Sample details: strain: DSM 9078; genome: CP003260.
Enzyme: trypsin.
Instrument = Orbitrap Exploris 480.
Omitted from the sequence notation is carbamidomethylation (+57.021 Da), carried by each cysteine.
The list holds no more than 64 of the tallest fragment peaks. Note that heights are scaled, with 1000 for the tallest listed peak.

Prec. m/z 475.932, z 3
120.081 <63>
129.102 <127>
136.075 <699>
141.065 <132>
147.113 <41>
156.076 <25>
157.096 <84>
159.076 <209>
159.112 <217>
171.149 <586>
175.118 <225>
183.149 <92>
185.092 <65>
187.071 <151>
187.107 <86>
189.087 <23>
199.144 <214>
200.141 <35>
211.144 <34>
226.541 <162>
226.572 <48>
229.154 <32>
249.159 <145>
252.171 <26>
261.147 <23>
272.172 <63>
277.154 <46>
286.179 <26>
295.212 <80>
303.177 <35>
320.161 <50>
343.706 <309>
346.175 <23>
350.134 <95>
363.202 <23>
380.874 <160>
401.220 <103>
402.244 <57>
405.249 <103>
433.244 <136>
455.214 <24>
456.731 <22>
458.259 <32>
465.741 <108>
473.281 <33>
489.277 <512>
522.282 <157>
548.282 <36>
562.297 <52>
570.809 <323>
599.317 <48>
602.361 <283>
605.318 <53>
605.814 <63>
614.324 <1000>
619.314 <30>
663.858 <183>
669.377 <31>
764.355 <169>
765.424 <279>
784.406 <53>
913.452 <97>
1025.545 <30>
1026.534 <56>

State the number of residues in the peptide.
The peptide has 13 residues.

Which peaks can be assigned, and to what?
mz,ion
175.118,y1 +R
473.281,y4 +GQI
343.706,y6++ +GR
401.220,y7++ +D
465.741,y8++ +E
522.282,y9++ +I
570.809,y10++ +P
380.874,y10+++
614.324,y11++ +S
663.858,y12++ +V
199.144,b2 +VV
669.377,y6-NH3
784.406,y7-NH3
913.452,y8-NH3
456.731,y8-H2O++
1025.545,y9-H2O
1026.534,y9-NH3
562.297,y10-NH3++
605.318,y11-H2O++
605.814,y11-NH3++
171.149,a2
157.096,internal SP-CO
159.112,internal VS-CO
183.149,internal PI-CO
185.092,internal SP
187.107,internal VS
211.144,internal PI
455.214,internal PIED

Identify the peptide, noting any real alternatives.
VVSPIEDGRGQIR
Estimated confidence: secure